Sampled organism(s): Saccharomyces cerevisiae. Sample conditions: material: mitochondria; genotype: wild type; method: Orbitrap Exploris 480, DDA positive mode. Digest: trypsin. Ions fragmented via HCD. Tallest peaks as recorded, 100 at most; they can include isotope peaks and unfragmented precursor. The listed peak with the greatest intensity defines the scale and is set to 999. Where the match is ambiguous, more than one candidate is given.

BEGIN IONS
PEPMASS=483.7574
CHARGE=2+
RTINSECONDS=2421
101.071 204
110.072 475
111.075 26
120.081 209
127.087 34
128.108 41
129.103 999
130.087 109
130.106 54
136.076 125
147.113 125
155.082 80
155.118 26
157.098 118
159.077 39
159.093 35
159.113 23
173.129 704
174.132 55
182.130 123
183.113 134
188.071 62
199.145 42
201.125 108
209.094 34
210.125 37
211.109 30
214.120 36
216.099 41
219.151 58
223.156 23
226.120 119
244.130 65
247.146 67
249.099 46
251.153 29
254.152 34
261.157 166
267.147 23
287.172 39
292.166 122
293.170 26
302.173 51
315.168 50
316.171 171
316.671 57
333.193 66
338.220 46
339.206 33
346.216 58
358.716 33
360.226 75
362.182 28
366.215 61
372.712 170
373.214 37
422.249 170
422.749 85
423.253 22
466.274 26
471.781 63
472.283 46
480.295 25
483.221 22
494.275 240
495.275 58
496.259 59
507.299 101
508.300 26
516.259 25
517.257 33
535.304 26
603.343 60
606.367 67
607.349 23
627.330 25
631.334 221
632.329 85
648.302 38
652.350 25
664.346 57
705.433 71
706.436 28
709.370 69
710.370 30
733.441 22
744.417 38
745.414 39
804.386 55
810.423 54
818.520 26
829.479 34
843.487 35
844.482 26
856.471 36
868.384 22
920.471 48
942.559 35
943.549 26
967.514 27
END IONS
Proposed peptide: GVTGGVYKW
Probability: 0.99
Share of listed intensity explained: 26%
Bond coverage: 5 of 8
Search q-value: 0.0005
Protein: Large ribosomal subunit protein uL22m (MRPL22, P53881)
Protein's organism: Saccharomyces cerevisiae
Observed mass: 965.500 Da
Identified fragments:
| m/z | ion |
|---|---|
| 333.193 | y2 +KW |
| 496.259 | y3 +Y |
| 652.350 | y5 +GV |
| 709.370 | y6 +G |
| 810.423 | y7 +T |
| 157.098 | b2 +GV |
| 315.168 | b4 +TG |
| 316.171 | y2-NH3 |
| 372.712 | b8-H2O^2 |
| 129.103 | a2 |
| 287.172 | a4 |
| 214.120 | GGV internal |
| 216.099 | TGG internal |
| 136.076 | imm(Y) |
| 159.093 | imm(W) |
| 130.106 | a2+i |
| 373.214 | b8-H2O^2+i |
| 710.370 | y6+i |